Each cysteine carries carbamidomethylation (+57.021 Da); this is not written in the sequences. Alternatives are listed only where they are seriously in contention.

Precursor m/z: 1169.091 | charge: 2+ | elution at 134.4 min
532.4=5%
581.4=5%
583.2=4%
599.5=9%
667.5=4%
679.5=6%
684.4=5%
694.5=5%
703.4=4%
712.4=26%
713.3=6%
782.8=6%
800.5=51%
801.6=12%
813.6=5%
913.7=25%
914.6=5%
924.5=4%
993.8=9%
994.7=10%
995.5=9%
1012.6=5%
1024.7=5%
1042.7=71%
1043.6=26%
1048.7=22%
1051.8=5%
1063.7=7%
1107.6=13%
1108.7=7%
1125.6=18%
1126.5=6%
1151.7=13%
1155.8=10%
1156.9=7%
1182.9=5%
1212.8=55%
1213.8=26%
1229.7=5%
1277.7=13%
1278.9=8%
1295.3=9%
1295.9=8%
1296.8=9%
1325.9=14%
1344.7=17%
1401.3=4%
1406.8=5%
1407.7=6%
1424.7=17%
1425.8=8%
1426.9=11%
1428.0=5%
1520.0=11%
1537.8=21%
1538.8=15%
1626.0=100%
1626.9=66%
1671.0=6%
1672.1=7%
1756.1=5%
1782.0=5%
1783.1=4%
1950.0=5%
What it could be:
1. IALEEGVPAIDAYNMASFNIAK - 90%
Modified residues: none
Chemical formula: C105H165N25O33S
Bonds covered: 5 of 21
Observed mass: 2336.167 Da
Fragment annotation:
679.5,y6
684.4,a7
694.5,b7-H2O
712.4,b7
713.3,b7+i
813.6,y15²⁺
993.8,b10
1151.7,a12
1212.8,y11-NH3
1213.8,y11-NH3+i
1229.7,y11
1344.7,y12
1626.0,y15
1626.9,y15+i
1782.0,y17
1783.1,y17+i

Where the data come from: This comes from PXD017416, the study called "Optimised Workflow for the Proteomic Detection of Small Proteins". The analysed material came from Bacillus subtilis subsp. subtilis str. 168. Recorded for this sample: strain: 168 trp+; material: cells; extract: trypsin digest; method: LTQ Orbitrap Elite, CID. Protein cleavage by trypsin. How were the ions fragmented? By CID. The fragment scans are low resolution (about ±0.5 m/z).